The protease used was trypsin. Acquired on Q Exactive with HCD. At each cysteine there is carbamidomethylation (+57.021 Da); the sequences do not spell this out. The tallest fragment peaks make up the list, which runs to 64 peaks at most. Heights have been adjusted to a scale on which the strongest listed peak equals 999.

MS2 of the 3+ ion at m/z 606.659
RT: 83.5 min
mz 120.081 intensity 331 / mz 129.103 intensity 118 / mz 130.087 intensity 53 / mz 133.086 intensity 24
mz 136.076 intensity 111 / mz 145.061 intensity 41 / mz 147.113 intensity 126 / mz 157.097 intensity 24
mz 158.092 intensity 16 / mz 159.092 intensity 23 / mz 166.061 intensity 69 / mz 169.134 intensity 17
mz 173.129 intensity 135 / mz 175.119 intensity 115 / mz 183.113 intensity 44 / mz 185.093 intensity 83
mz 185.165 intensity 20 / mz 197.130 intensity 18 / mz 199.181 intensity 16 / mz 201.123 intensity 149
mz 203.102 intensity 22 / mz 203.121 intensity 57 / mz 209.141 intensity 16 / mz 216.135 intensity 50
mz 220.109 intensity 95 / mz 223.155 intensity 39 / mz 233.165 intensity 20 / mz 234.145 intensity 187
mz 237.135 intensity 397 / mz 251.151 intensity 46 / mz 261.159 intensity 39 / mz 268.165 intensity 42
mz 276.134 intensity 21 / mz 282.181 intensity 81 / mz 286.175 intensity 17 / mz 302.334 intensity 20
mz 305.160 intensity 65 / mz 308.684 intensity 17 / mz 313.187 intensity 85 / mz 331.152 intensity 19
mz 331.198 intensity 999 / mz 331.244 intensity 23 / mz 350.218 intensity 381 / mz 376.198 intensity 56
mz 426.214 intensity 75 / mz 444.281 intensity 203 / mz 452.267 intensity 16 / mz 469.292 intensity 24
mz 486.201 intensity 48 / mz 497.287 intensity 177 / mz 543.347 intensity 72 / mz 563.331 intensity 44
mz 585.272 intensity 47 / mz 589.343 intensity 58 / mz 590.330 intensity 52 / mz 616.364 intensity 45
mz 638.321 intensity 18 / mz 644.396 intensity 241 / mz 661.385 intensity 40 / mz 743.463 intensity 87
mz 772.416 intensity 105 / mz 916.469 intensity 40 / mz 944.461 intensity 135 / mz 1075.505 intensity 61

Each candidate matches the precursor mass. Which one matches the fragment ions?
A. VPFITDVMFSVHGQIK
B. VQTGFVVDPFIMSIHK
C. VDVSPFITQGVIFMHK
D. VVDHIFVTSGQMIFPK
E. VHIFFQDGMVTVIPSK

VHIFFQDGMVTVIPSK, listed as E. In terms of matched b and y ions, the counts are 3 for A, 1 for B, 1 for C, 1 for D and 13 for E.

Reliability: 99%
Assigned peaks:
Imm-F 120.081
y1-H2O 129.103
y1-NH3 130.087
y1 147.113
y3-H2O 2+ 157.097
internal VT-CO 173.129
internal VT-H2O 183.113
internal PS 185.093
internal VT 201.123
a2 209.141
y2-H2O 216.135
internal HI-CO 223.155
internal IF-CO 233.165
y2 234.145
b2 237.135
internal HI 251.151
internal IF 261.159
internal FQ 276.134
y3-H2O 313.187
y3 331.198
b3 350.218
y4 444.281
a4 469.292
b4 497.287
y5 543.347
y6 644.396
y7 743.463
b6 772.416
a8 916.469
b8 944.461
b9 1075.505